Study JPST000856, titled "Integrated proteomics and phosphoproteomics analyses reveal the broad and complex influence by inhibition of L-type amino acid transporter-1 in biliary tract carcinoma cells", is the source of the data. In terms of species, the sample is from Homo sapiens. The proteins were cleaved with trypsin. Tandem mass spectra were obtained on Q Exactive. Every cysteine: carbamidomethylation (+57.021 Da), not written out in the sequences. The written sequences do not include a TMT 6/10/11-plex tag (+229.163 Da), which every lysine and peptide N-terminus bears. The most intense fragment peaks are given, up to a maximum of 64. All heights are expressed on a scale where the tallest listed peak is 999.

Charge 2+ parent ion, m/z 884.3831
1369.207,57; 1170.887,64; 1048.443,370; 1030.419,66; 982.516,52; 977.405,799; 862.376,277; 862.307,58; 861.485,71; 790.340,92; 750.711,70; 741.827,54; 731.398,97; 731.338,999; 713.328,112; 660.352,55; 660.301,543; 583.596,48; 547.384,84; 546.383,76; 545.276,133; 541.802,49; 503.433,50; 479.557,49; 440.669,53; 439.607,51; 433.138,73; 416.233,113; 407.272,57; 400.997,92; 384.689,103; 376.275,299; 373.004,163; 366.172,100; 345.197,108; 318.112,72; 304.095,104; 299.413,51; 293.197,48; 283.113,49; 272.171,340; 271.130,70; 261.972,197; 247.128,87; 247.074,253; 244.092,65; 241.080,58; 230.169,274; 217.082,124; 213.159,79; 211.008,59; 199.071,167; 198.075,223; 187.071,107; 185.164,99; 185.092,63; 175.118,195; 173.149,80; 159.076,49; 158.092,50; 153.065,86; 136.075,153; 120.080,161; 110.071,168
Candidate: DAEDAMDAMDGAVLD, probability 99%
Chemical formula: C68[13C]4H115N16[15N]O30S2
Monoisotopic mass: 1766.7542 Da
Error: -1.4 ppm
Bonds covered: 9 of 14
From protein: Serine/arginine-rich splicing factor 2 (SRSF2, Q01130)
Residues: 67-81
Neutral mass: 1766.752 Da
Termini: one end was not made by the enzyme
Stretches of unproven order: M9-V13, L14-D15
What each peak is:
- b5, 731.338
- b7, 977.405
- b4, 660.301
- b8, 1048.443
- b6, 862.376
- whole tag, 230.169
- b3, 545.276
- b2, 416.233
- b5-H2O, 713.328
- b1, 345.197
- internal MDG, 304.095
- y2, 247.128
- internal DAMD, 433.138
- internal DAM, 318.112
- internal DGA, 244.092